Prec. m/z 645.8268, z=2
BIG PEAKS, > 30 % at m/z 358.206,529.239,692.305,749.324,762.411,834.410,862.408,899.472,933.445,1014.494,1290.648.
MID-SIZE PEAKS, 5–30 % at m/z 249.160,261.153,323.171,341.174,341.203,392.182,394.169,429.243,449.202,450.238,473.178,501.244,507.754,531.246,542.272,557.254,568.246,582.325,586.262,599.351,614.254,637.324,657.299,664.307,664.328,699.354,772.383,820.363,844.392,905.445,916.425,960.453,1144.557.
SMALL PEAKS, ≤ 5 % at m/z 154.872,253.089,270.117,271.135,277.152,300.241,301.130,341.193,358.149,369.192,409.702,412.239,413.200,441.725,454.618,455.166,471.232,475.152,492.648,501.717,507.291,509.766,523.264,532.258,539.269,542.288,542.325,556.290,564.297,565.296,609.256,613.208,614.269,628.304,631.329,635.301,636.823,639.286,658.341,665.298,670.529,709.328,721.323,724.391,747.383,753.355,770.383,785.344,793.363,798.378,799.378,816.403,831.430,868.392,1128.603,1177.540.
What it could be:
- YIDHYGIAPNK | 99%
Explained intensity: 71%
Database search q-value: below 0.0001
Explained peaks:
1290.648 → precursor
933.445 → b8
862.408 → b7
749.324 → b6
358.206 → y3
899.472 → y8
762.411 → y7
1014.494 → y9
692.305 → b5
529.239 → b4
834.410 → a7
599.351 → y6
501.244 → a4
507.754 → y9^2+
429.243 → y4
450.238 → y8^2+
664.307 → a5
249.160 → a2
392.182 → b3
473.178 → int. DHYG
582.325 → y6-NH3
844.392 → b7-H2O
1144.557 → b10
637.324 → precursor-NH3^2+
905.445 → a8
261.153 → y2
542.325 → y5
636.823 → precursor-H2O^2+
301.130 → int. HY
564.297 → y10^2+
471.232 → int. HYGI
358.149 → int. HYG
441.725 → y8-NH3^2+
277.152 → b2

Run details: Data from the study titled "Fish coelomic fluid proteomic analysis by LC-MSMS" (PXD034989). The digestion used trypsin. Data acquired on timsTOF Pro.